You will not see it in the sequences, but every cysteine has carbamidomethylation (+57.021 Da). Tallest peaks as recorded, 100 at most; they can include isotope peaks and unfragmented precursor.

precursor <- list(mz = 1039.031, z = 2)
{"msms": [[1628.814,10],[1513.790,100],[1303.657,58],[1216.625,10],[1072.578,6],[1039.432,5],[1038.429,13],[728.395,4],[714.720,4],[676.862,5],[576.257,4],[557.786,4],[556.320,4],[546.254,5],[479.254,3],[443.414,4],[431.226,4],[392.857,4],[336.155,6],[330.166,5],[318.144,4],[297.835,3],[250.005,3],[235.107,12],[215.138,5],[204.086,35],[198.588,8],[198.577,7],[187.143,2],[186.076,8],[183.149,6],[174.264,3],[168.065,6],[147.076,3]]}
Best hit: no reliable match

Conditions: The specimen is from Schistosoma mansoni. Experimental condition: material: esophageal fragment of adult worm; time: adult, 45 days after mouse infection. The peptides come from proteins digested with trypsin. Instrument for these spectra: Q Exactive HF.